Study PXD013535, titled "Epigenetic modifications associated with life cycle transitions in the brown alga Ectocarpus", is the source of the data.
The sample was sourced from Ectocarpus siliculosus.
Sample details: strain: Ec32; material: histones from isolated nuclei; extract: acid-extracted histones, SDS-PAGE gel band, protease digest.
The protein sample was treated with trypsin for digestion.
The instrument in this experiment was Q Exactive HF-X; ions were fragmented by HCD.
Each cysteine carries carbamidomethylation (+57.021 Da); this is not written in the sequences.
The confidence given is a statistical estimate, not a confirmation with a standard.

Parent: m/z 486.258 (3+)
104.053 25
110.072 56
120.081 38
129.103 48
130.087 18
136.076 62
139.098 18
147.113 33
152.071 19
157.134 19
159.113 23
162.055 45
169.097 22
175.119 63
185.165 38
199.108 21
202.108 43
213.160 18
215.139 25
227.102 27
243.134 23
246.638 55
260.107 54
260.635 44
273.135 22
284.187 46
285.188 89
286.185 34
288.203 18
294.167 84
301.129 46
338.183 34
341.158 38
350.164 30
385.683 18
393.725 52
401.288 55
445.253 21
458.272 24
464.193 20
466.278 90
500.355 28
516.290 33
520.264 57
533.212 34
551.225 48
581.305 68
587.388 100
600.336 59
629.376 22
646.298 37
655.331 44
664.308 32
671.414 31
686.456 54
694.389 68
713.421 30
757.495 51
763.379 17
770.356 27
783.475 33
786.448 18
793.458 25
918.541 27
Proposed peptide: HYYSIVIDYRK (confidence 99%)
Modifications: none; Chemical formula: C69H101N17O18; Calculated mass: 1455.7510 Da; Intensity explained: 30%; Measured neutral mass: 1455.752 Da; Stretches of unproven order: H1-Y2, Y9-R10
Assigned peaks: H immonium = 110.072, y1-H2O = 129.103, y1-NH3 = 130.087, Y immonium = 136.076, y1 = 147.113, a2 = 273.135, y2-NH3 = 286.185, b2 = 301.129, b3 = 464.193, y3 = 466.278, b4-H2O = 533.212, b4 = 551.225, y4 = 581.305, b5-H2O = 646.298, b5 = 664.308, y5 = 694.389, b6 = 763.379, y6 = 793.458